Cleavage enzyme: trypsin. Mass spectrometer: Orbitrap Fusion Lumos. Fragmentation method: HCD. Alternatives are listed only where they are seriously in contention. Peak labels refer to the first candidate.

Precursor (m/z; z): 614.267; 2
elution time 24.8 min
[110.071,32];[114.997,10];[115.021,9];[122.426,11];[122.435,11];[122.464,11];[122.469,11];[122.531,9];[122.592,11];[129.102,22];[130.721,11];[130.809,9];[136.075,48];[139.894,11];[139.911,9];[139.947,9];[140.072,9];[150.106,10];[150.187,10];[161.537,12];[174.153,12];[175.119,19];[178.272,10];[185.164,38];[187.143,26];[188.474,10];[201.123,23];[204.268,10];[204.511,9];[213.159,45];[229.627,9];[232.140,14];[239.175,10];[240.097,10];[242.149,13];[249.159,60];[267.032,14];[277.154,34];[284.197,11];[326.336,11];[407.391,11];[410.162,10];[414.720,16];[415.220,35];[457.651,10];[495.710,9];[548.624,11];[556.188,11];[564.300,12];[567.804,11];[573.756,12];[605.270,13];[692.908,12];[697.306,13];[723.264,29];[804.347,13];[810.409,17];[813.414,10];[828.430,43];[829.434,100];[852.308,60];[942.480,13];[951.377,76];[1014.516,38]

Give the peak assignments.
- y1 +R, 175.12
- y5, 723.26
- y6 +E, 852.31
- y7 +V, 951.38
- b2 +YL, 277.15
- a2, 249.16
- imm. Y, 136.08

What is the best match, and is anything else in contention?
YLVENC(cam)NC(cam)R
Probability: 95%
Lower-ranked matches: YIVENC(cam)NC(cam)R [5%]

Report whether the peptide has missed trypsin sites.
No site was missed.

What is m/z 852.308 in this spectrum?
m/z 852.308 is y6: the last 6 residues (ENCNCR), charge 1+.